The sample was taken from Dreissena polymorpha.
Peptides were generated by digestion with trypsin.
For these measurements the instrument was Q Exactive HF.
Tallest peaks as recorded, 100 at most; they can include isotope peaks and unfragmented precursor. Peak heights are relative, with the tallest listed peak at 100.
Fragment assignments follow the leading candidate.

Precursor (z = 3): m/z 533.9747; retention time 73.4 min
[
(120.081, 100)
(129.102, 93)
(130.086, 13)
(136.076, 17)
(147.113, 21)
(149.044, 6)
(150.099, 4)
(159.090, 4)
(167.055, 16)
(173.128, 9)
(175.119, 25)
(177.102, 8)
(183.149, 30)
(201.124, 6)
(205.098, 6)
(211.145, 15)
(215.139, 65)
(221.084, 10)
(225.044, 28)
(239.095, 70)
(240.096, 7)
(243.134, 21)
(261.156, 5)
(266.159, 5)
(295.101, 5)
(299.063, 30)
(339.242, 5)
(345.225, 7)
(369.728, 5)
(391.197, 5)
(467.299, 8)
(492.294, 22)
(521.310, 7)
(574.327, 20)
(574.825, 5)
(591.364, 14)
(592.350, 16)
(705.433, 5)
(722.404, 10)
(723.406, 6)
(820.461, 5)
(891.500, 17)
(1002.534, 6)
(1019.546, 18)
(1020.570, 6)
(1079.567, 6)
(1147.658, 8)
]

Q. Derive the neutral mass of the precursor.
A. By the relation M = (m/z − 1.00728) × 3, M is 1598.902 Da.

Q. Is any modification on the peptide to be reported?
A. No modification to report.

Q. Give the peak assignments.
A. Imm-F = 120.081, y1-H2O+ = 129.102, y1-NH3+ = 130.086, y1+ = 147.113, internal-PL-CO = 183.149, internal-PL = 211.145, a2+ = 215.139, b2+ = 243.134, y4++ = 261.156, internal-PLK = 339.242, internal-PLKQ = 467.299, y4+ = 521.310, y10++ = 574.327, y10++ 13C = 574.825, y5+ = 592.350, y6+ = 705.433, y7+ = 820.461, y8+ = 891.500, y9-NH3+ = 1002.534, y9+ = 1019.546, y10+ = 1147.658

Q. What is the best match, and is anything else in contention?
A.
#1 LEPLKQADLANFLK | confident, 99%

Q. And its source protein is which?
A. Peptidase M3A/M3B catalytic domain-containing protein (DPMN_137529, A0A9D4G236), residues 286 to 299.

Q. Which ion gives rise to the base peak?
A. m/z 120.081 = Imm-F; the immonium ion of phenylalanine.

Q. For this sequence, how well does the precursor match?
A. Referenced to the computed m/z of 533.9750, the error is -0.6 ppm.

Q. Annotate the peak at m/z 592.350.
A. It is y5+ at m/z 592.350: the last 5 residues (ANFLK), charge 1+.